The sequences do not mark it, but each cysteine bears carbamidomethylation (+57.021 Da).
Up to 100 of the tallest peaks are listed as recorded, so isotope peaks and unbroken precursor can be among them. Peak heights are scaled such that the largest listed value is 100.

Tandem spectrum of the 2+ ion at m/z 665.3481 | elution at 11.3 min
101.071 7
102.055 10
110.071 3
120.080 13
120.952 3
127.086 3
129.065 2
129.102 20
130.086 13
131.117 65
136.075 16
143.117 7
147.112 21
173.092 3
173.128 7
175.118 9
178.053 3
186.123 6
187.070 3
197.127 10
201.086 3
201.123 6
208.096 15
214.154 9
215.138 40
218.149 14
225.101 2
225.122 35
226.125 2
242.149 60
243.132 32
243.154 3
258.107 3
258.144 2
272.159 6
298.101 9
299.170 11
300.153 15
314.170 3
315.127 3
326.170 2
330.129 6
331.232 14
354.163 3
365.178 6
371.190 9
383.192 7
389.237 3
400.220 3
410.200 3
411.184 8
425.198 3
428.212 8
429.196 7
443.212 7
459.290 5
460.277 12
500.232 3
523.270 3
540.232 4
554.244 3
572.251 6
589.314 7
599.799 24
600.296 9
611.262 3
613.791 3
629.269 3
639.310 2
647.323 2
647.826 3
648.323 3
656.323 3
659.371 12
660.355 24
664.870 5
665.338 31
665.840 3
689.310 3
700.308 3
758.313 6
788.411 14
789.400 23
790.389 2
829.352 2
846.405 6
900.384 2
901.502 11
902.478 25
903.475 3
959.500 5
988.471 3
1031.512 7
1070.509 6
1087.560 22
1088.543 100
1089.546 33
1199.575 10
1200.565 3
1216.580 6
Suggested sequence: LQGELEAEQ[+0.9840]LAK
Estimated confidence: 0.95
Formula: C57H96N14O22
Precursor error: -0.5 ppm
Cleavages seen: 10 of 11
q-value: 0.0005
Protein's organism: Dictyostelium discoideum
Order taken from the database: L1-Q2
Fragment assignments:
m/z 101.07: imm(Q)
m/z 102.06: imm(E)
m/z 129.10: y1-H2O
m/z 130.09: y1-NH3
m/z 147.11: y1
m/z 173.09: EA-CO internal
m/z 187.07: GE internal
m/z 201.09: EA internal
m/z 201.12: y2-NH3
m/z 214.15: a2
m/z 215.14: EL-CO internal
m/z 218.15: y2
m/z 225.12: b2-NH3
m/z 226.13: b2-NH3 isotope
m/z 242.15: b2
m/z 243.13: EL internal
m/z 243.15: b2 isotope
m/z 299.17: b3
m/z 300.15: GEL internal
m/z 314.17: LEA internal
m/z 315.13: QGE internal
m/z 330.13: EAE internal
m/z 331.23: y3
m/z 400.22: a4
m/z 410.20: b4-H2O
m/z 411.18: b4-NH3
m/z 428.21: b4
m/z 429.20: GELE internal
m/z 443.21: ELEA internal
m/z 460.28: y4
m/z 589.31: y5
m/z 599.80: y11-H2O^2+
m/z 600.30: y11-H2O^2+ isotope
m/z 660.36: y6
m/z 789.40: y7
m/z 902.48: y8
m/z 903.48: y8 isotope
m/z 1031.51: y9
m/z 1088.54: y10
m/z 1089.55: y10 isotope
m/z 1199.58: y11-NH3

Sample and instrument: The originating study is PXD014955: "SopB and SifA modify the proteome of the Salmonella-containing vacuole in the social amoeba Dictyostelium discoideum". Species listed for the study: Dictyostelium discoideum and Salmonella enterica subsp. enterica serovar Typhimurium str. 14028S. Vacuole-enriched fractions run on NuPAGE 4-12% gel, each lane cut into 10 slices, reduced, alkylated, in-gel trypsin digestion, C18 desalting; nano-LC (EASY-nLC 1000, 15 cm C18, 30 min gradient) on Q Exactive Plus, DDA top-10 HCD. Sample conditions: fraction: gel slice 3. The protease used was trypsin. Spectra were acquired by HCD fragmentation.